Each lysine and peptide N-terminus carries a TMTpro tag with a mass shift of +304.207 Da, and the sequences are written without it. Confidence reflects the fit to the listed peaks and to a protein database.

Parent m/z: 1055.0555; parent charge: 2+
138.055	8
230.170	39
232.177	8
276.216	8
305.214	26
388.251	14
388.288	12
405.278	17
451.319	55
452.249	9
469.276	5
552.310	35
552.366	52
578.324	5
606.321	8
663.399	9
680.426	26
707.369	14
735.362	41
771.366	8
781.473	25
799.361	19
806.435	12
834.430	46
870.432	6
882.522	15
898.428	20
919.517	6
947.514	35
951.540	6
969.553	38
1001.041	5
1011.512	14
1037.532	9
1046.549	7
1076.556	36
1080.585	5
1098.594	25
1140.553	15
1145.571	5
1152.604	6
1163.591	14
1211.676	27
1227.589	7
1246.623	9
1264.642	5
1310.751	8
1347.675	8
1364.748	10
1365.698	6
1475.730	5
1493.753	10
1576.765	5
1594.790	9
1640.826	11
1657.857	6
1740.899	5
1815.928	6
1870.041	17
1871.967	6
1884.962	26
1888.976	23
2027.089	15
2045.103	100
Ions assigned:
y(1) +K: 451.319
y(2) +T: 552.366
y(3) +Q: 680.426
y(4) +T: 781.473
y(5) +T: 882.522
y(6) +S: 969.553
y(7) +E: 1098.594
y(8) +L: 1211.676
y(9) +V: 1310.751
y(11) +W(+31.99)E: 1657.857
b(1) +M(+15.99): 452.249
b(3) +W(+31.99)E: 799.361
b(4) +V: 898.428
b(5) +L: 1011.512
b(6) +E: 1140.553
b(7) +S: 1227.589
y(3)-NH3: 663.399
y(6)-H2O: 951.540
y(7)-H2O: 1080.585
y(11)-NH3: 1640.826
b(2)-CH4SO: 606.321
b(3)-CH4SO: 735.362
b(4)-CH4SO: 834.430
b(5)-CH4SO: 947.514
b(6)-CH4SO: 1076.556
b(7)-CH4SO: 1163.591
b(8)-CH4SO: 1264.642
b(11)-CH4SO: 1594.790
a(3): 771.366
a(4): 870.432
precursor-NH3++: 1046.549
intact tag: 305.214
Peptide call: M(+15.99)W(+31.99)EVLESTTQTK
Match probability: 90%
Next best: none
Formula: C79[13C]14H151N17[15N]4O31S | Monoisotopic mass: 2108.0957 Da | Precursor mass error: +0.4 ppm | Backbone bonds with an ion: 10 of 11 | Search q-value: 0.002 | From protein: Spectrin beta chain, non-erythrocytic 1 (Sptbn1, Q62261) | Position in protein: 1361-1372 | Taxon: Mus musculus | Precursor neutral mass: 2108.096 Da | Order not shown by the fragments: W2-E3

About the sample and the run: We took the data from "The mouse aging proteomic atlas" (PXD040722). Species sampled: Mus musculus. Experimental condition: strain: C57BL/6J; genotype: wild type; mixed in run: ages 6, 15, 24 and 30 months. Cleavage enzyme: trypsin. Measured on Orbitrap Fusion Lumos.